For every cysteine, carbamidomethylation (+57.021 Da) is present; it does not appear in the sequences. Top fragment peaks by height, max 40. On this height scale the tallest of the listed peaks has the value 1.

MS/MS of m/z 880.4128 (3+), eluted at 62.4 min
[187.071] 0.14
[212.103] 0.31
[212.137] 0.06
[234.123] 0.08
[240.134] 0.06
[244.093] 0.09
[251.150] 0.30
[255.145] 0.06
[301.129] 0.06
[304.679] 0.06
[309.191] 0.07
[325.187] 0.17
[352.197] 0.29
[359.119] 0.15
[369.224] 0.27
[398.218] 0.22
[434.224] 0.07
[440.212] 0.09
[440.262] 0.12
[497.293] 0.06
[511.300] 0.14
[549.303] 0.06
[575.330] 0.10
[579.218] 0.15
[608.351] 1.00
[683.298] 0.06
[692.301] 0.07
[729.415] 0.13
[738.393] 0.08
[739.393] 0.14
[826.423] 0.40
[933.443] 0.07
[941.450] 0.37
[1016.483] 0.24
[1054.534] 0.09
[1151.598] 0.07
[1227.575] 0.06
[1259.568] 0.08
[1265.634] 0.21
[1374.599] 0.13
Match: N[Deamidated]AGDPNILHYYDPNIDSMPAAPPR
Conf.: 98%
Mods: deamidation on N1 | Calculated mass: 2638.2122 Da | Matched intensity: 81% | Bond coverage: 15 of 23 | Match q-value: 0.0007 | Taxon: Leishmania mexicana | Observed mass: 2638.217 Da | Order not shown by the fragments: N1-A2, P5-I7, L8-H9, P13-N14, P22-R24
Matched peaks:
369.224,y3
440.262,y4
511.300,y5
608.351,y6
304.679,y6²⁺
739.393,y7
826.423,y8
941.450,y9
1054.534,y10
1265.634,y12
187.071,b2
244.093,b3
359.119,b4
683.298,b7
933.443,b9
1259.568,b11
1374.599,b12
255.145,y2-NH3
352.197,y3-NH3
212.103,int(PN)
240.134,int(PAA)
251.150,int(LH)
301.129,int(HY)
325.187,int(PNI)
440.212,int(DPNI)
575.330,int(PNILH)
579.218,int(HYYD)
738.393,int(PNILHY)

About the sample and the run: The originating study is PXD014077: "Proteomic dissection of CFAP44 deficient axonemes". Organism of origin: Leishmania mexicana MHOM/GT/2001/U1103. Proteins were cut into peptides with trypsin. Acquisition: HCD on Q Exactive.